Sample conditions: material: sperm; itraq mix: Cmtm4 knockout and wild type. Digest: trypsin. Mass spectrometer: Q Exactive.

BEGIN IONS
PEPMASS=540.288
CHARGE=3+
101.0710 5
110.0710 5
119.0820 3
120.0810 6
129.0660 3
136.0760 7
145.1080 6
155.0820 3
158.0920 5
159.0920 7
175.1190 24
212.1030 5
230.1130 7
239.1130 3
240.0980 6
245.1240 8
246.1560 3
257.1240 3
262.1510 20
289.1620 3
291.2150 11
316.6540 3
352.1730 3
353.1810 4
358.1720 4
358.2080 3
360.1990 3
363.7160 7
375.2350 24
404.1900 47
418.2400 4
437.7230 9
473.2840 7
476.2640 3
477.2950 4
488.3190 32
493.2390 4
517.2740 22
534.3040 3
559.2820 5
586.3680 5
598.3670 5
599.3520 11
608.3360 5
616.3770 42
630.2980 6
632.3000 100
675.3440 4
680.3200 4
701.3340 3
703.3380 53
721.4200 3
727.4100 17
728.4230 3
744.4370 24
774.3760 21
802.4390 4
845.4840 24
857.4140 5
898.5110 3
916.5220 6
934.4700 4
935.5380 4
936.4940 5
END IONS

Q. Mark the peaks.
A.
ion	m/z
immonium Q	101.0710
cleaved tag	145.1080
y1-NH3	158.0920
y1	175.1190
TQ-H2O internal	212.1030
TQ internal	230.1130
y2-NH3	245.1240
QQ internal	257.1240
y2	262.1510
b2	289.1620
TQQ internal	358.1720
y3-NH3	358.2080
y6-H2O++	363.7160
y3	375.2350
b3	404.1900
y4	488.3190
b4	517.2740
y5-H2O	598.3670
y5-NH3	599.3520
y11++	608.3360
y5	616.3770
b5	632.3000
a6	675.3440
b6	703.3380
y6-NH3	727.4100
y6	744.4370
b7	774.3760
y7	845.4840
b8-H2O	857.4140
y8-H2O	898.5110
y8	916.5220

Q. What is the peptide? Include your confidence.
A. [+144.1021]-GSDLDAATQQLLSR
ID confidence: 99%
Lower-ranked matches: nothing close

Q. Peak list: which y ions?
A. y1, y2, y3, y4, y5, y6, y7, y8 and y11.